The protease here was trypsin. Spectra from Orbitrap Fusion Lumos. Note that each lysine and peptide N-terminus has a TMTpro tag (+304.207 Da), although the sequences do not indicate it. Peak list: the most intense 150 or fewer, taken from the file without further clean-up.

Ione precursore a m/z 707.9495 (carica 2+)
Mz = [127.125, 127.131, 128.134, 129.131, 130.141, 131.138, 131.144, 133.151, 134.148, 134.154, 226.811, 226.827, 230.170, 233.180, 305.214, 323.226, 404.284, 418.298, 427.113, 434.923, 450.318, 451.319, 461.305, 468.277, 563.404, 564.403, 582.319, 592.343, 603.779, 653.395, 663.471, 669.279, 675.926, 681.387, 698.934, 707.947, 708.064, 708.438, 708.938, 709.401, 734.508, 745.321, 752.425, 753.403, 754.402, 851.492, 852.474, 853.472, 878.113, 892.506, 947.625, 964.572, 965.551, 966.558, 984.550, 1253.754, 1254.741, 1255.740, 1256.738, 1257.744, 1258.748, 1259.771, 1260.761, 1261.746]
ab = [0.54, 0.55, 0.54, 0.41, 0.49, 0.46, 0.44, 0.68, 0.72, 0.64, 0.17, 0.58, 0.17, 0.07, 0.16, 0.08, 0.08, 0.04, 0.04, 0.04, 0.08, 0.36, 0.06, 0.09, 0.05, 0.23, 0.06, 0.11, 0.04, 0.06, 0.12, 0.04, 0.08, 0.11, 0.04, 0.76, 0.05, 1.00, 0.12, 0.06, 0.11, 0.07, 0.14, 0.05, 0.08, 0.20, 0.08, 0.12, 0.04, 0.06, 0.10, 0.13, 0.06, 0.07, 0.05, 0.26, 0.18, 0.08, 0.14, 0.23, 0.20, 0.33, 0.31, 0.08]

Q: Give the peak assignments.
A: 451.32: y1 +K, 564.40: y2 +L, 663.47: y3 +V, 734.51: y4 +A, 947.63: y7 +GGV, 468.28: b1 +Y, 582.32: b3 +GG, 681.39: b4 +V, 752.43: b5 +A, 851.49: b6 +V, 964.57: b7 +L, 653.40: a4, 707.95: precursor^2+, 305.21: cleaved tag, 127.13: reporter, 127.13: reporter, 128.13: reporter, 129.13: reporter, 130.14: reporter, 131.14: reporter, 131.14: reporter, 133.15: reporter, 134.15: reporter, 134.15: reporter

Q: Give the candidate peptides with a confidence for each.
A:
#1 YGGVAVLK (very strong)

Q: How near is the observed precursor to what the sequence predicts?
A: The calculated m/z is 707.9493, so the error is +0.3 ppm.

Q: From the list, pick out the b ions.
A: b1, b3, b4, b5, b6 and b7.

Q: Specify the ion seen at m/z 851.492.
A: Assignment for m/z 851.492: b6, i.e. the first 6 residues (YGGVAV), charge 1+.